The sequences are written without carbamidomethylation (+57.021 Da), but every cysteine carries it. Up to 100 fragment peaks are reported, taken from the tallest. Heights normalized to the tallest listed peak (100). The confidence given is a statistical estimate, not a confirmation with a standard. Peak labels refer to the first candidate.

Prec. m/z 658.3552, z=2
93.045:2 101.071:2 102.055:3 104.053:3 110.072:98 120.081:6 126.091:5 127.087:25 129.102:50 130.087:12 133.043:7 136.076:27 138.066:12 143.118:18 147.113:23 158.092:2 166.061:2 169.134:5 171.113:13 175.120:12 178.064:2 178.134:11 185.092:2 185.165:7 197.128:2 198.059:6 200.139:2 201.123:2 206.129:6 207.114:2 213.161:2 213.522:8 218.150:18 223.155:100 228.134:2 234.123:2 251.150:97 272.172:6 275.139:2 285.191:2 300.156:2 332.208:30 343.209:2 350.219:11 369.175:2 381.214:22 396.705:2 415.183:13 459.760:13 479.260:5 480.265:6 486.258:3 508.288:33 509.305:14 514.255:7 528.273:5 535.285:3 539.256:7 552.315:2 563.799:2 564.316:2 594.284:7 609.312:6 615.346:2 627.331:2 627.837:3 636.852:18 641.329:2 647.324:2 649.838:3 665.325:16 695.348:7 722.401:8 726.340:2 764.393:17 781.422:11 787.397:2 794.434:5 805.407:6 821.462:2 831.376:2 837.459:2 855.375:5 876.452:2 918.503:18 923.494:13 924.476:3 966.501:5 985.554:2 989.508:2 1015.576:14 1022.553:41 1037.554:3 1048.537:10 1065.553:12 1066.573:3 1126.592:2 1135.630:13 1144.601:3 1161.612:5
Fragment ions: 147.113 y1 | 218.150 y2 | 381.214 y3 | 552.315 y4 | 1065.553 y9 | 251.150 b2 | 350.219 b3 | 479.260 b4 | 594.284 b5 | 665.325 b6 | 764.393 b7 | 129.102 y1-18 | 130.087 y1-17 | 200.139 y2-18 | 201.123 y2-17 | 535.285 y4-17 | 1048.537 y9-17 | 1161.612 y10-17 | 332.208 b3-18 | 223.155 a2 | 649.838 p-17^2 | 143.118 int(AV-28) | 171.113 int(AV) | 185.165 int(LV-28) | 213.161 int(LV) | 415.183 int(VEDA) | 102.055 immonium E | 110.072 immonium H | 136.076 immonium Y
Proposed sequence: HLVEDAVK[+43.0058]YAK
Est. probability: 0.90
Close rivals: none found
Formula: C59H94N16O18
Precursor mass error: +2.0 ppm
Intensity explained: 58%
Bond coverage: 9 of 10
Source protein: Transaldolase (DPMN_053772, A0A9D4HP54)
Protein positions: 59-69
Protein's organism: Dreissena polymorpha
Observed mass: 1314.696 Da
Order taken from the database: H1-L2

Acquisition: The biological source of the sample is Dreissena polymorpha. The sample was digested using trypsin. Instrument used: Q Exactive HF.